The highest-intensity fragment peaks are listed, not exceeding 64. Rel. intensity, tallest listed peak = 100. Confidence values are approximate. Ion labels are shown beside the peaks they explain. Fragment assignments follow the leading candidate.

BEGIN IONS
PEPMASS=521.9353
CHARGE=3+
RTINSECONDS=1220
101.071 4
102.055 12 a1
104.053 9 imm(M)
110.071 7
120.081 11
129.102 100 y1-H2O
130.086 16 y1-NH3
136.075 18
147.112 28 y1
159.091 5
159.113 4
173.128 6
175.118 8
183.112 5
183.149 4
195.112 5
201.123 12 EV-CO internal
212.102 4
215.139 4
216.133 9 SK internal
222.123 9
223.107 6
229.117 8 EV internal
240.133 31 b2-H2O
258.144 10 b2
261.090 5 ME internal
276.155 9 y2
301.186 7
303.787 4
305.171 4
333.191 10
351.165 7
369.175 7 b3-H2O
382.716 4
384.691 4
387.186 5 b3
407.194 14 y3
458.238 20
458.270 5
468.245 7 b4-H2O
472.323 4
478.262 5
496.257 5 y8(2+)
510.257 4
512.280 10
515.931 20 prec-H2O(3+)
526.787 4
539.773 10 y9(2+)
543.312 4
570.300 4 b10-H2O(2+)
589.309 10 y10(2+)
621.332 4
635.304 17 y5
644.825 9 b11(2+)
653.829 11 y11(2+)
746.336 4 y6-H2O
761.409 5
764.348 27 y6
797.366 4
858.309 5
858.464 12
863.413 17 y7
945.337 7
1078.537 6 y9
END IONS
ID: EKEVSKVEIDMEK
Reliability: near certain
Alternatives: none in contention
Modifications: none; Theoretical neutral mass: 1562.7862 Da; Precursor error: -1.3 ppm; Intensity explained: 64%; Cleavages seen: 10 of 12; Observed mass: 1562.784 Da; Order not shown by the fragments: E1-K2, I9-D10

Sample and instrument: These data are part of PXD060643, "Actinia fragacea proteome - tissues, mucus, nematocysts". The biological material was derived from Actinia fragacea. Conditions of this sample: extract: SDT buffer protein extract, trypsin digest. The sample was digested using trypsin. Spectra were recorded on Q Exactive HF using HCD fragmentation.